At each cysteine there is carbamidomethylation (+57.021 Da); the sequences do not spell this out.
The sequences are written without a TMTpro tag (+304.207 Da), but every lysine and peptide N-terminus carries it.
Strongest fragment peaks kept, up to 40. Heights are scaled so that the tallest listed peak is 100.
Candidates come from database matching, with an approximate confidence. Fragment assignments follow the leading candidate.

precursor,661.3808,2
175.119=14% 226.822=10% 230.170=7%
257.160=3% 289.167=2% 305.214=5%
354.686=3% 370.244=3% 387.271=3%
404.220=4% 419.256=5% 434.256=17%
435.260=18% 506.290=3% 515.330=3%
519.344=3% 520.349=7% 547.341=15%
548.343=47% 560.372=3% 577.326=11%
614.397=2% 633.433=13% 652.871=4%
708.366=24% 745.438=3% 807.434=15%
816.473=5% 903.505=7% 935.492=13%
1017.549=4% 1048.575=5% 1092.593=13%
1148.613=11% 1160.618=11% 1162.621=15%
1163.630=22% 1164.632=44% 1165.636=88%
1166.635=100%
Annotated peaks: 175.119 [y1], 257.160 [y2-NH3], 305.214 [intact tag], 370.244 [y3-NH3], 387.271 [y3], 419.256 [b1], 506.290 [b2], 515.330 [y4], 577.326 [b3], 614.397 [y5], 652.871 [p-NH3++], 708.366 [b4], 745.438 [y6], 807.434 [b5], 816.473 [y7], 903.505 [y8], 935.492 [b6], 1048.575 [b7]
Peptide: NSAMVQLVR - 0.99
Mods: only the fixed ones
Chemical formula: C50[13C]7H101N15[15N]2O16S
Calculated mass: 1320.7508 Da
Error: -2.9 ppm
Cleavages seen: 8 of 8
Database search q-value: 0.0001
Protein match: Bdellovibrio beta-sandwich domain-containing protein (Bd1859, Q6MLZ4)
Residues: 426-434
Species: Bdellovibrio bacteriovorus
Precursor neutral mass: 1320.747 Da

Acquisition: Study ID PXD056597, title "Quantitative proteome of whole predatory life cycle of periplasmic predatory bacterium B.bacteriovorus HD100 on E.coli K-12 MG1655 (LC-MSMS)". Derived from Bdellovibrio bacteriovorus HD100. Experimental condition: strain: HD100 and K-12 MG1655; material: cell pellet; genotype: wild type; medium: Ca/HEPES buffer. Digestion: trypsin. Note that the instrument was Orbitrap Fusion Lumos.